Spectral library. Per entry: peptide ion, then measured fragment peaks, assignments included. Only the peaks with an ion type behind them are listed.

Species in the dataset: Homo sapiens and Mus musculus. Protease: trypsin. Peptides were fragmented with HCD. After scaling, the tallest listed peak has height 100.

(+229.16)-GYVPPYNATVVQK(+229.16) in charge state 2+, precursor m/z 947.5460
136.075 6 immonium Y
169.133 4 int VP-CO
197.127 2 int VP
230.169 54 cleaved tag
259.194 5 a1
261.124 3 int PY
287.190 27 b1
358.175 4 int PPY
375.165 4 int PYN
376.275 24 y1
422.259 51 a2
446.206 3 int PYNA
450.254 100 b2
472.216 10 int PPYN
487.309 4 y2-NH3
504.334 21 y2
521.328 38 a3
543.255 9 int PPYNA
549.322 51 b3
603.401 17 y3
646.378 4 b4
673.390 10 y10++
702.472 9 y4
803.520 10 y5
874.546 7 y6
1020.537 4 b7
1248.707 6 y9
1249.710 8 y9 iso1
1345.769 16 y10
Confidence in the match: 99%

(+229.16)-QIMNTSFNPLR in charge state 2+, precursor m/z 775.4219
120.080 11 immonium F
158.092 5 y1-NH3
175.118 43 y1
183.149 11 int PL-CO
211.144 9 int PL
230.170 100 cleaved tag
262.121 3 int FN
271.176 5 y2-NH3
330.234 29 a1
358.229 69 b1
368.229 32 y3-NH3
385.256 18 y3
443.318 9 a2
471.315 28 b2
482.274 13 y4-NH3
499.302 3 y4
602.356 16 b3
688.401 3 a4
716.399 15 b4
733.402 9 y6
766.422 7 precursor-H2O++
766.913 17 precursor-NH3++
817.443 11 b5
834.451 8 y7
876.488 4 a6
886.469 12 b6-H2O
904.478 16 b6
931.466 7 y8-NH3
948.494 11 y8
1023.551 5 a7
1033.535 8 b7-H2O
1051.549 8 b7
1079.535 31 y9
1165.591 26 b8
1192.620 31 y10
Confidence in the match: 99%

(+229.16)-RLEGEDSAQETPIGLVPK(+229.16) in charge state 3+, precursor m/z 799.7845
171.112 2 int IG
183.149 11 int PI-CO
211.144 4 int PI
230.170 13 cleaved tag
237.167 3 y2++
258.107 1 int QE
268.165 11 int PIG
284.197 1 int IGL
314.704 1 b3++
376.275 15 y1
381.249 8 int PIGL
386.268 2 b1
407.733 2 b5++
456.241 1 b6-H2O++
465.247 23 b6++
473.328 100 y2
480.318 2 int PIGLV
499.758 1 b7-H2O++
508.764 5 b7++
535.278 1 b8-H2O++
544.282 6 b8++
572.395 11 y3
608.311 20 b9++
611.367 2 b3-NH3
628.397 3 b3
663.824 1 b10-H2O++
664.320 3 b10-NH3++
672.831 24 b10++
685.475 2 y4
714.350 12 b11-H2O++
723.355 15 b11++
742.500 14 y5
762.875 2 b12-H2O++
771.879 2 b12++
828.425 2 b13++
855.581 3 y6
856.933 4 b14++
912.463 2 b6-NH3
929.485 9 b6
952.634 7 y7
999.495 1 b7-NH3
1016.518 3 b7
1059.557 5 a8
1070.531 2 b8-NH3
1087.552 6 b8
1187.612 3 a9
1215.606 4 b9
1316.656 4 a10
1344.648 5 b10
1417.702 6 a11
1427.688 3 b11-H2O
1445.699 3 b11
Confidence in the match: 99%

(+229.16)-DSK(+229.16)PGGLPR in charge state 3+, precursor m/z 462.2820
112.087 8 immonium R-NH3
158.092 14 y1-NH3
175.119 48 y1
212.103 4 int PGG
230.170 100 cleaved tag
255.145 49 y2-NH3
272.172 17 y2
325.185 5 int PGGL
345.197 25 b1
368.231 6 y3-NH3
395.247 20 b3++
404.235 4 a2
432.230 8 b2
472.285 11 b5++
477.310 5 y7++
499.299 12 y5
500.794 66 b6++
520.823 43 y8++
557.336 36 b7++
596.350 34 y6
Confidence in the match: 99%

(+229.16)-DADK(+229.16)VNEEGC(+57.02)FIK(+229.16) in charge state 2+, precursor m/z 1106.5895
230.170 100 cleaved tag
345.197 13 b1
376.276 58 y1
388.236 4 a2
416.236 5 b2
489.360 21 y2
531.262 29 b3
636.428 8 y3
788.889 9 b10++
796.458 6 y4
841.470 28 y10++
853.478 22 y5
862.424 6 b11++
888.519 21 b4
898.979 5 y11++
934.505 22 y12++
959.597 5 a5
982.523 14 y6
987.587 13 b5
1097.594 10 precursor-H2O++
1098.080 9 precursor-NH3++
1101.633 10 b6
1111.557 5 y7
1225.612 9 y8
1230.666 7 b7
1324.686 5 y9
1331.714 5 a8
1359.717 12 b8
1548.774 4 a10
1576.766 4 b10
1681.943 5 y10
1695.848 8 a11
1723.817 8 b11
1836.917 6 b12
1867.995 3 y12
Confidence in the match: 90%